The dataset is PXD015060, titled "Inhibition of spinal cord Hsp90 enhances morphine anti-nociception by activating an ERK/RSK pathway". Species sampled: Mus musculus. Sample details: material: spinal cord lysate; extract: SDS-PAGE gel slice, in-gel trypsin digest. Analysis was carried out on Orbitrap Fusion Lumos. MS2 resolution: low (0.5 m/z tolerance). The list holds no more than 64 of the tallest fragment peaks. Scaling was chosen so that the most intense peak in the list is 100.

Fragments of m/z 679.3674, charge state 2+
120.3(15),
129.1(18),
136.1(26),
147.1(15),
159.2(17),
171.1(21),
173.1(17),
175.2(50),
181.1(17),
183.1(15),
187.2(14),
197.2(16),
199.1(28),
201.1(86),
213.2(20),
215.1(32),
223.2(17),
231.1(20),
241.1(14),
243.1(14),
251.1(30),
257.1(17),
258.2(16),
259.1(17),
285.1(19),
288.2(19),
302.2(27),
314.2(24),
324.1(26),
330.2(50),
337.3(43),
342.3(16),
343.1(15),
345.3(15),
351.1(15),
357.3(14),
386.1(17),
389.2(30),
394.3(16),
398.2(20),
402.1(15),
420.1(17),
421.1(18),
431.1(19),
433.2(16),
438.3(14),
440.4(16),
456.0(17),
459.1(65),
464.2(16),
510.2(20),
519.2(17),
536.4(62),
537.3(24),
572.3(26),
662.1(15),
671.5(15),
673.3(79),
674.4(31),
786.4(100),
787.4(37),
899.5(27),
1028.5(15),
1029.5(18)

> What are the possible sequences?
(-h2o)-EFAEILHFTLR, probability 0.99

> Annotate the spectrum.
  175.2 y_1
  231.1 a_2
  241.1 b_2-H2O
  259.1 b_2
  288.2 y_2
  302.2 a_3
  330.2 b_3
  337.3 y_5++
  389.2 y_3
  459.1 b_4
  536.4 y_4
  537.3 y_4 isotope
  572.3 b_5
  673.3 y_5
  674.4 y_5 isotope
  786.4 y_6
  787.4 y_6 isotope
  899.5 y_7
  1028.5 y_8

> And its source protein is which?
CYFIP-related Rac1 interactor A (Cyria, Q8BHZ0), residues 130 to 140.

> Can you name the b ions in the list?
b2, b3, b4 and b5.

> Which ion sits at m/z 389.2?
That's y_3 at m/z 389.2, in other words the last 3 residues (TLR), charge 1+.